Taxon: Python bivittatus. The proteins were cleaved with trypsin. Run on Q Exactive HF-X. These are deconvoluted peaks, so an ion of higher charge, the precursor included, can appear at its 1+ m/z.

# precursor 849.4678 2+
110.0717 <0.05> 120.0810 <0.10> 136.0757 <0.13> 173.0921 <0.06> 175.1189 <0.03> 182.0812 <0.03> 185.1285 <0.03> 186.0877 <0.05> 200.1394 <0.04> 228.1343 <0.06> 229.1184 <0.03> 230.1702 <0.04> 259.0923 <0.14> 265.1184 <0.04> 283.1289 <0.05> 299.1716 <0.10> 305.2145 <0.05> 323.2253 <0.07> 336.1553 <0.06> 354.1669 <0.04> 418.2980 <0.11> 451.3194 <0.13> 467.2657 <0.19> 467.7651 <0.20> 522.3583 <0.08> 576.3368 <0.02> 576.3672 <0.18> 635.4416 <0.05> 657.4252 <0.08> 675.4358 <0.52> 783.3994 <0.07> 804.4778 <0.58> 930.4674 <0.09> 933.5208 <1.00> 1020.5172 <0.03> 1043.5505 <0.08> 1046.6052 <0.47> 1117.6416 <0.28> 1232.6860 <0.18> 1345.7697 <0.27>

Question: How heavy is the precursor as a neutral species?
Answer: Neutral mass = 2 × (m/z − 1.00728) = 1696.921 Da.

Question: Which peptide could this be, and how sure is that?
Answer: [TMTpro]-LGTVEELANLATY (confident)

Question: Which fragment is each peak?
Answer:
| m/z | ion |
|---|---|
| 933.5208 | b(6) |
| 804.4778 | b(5) |
| 675.4358 | b(4) |
| 1046.6052 | b(7) |
| 1117.6416 | b(8) |
| 576.3672 | b(3) |
| 259.0923 | int(EE) |
| 136.0757 | Y immonium |
| 418.2980 | b(1) |
| 299.1716 | int(LAN) |
| 657.4252 | b(4)-H2O |
| 336.1553 | y(3)-H2O |
| 173.0921 | int(AT) |
| 228.1343 | int(NL) |
| 283.1289 | y(2) |
| 186.0877 | int(AN) |
| 305.2145 | cleaved tag |
| 200.1394 | int(NL-CO) |
| 265.1184 | y(2)-H2O |
| 354.1669 | y(3) |
| 185.1285 | int(LA) |
| 229.1184 | int(VE) |
| 182.0812 | y(1) |

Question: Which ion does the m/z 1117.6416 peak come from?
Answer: m/z 1117.6416 is labelled b(8), which refers to the first 8 residues (LGTVEELA), charge 1+.

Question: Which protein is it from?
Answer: 2,4-dienoyl-CoA reductase [(3E)-enoyl-CoA-producing], mitochondrial (DECR1, A0A9F2RAS1), residues 272 to 284.

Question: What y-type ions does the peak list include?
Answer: y1, y2 and y3.

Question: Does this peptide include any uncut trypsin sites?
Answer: Count: 0.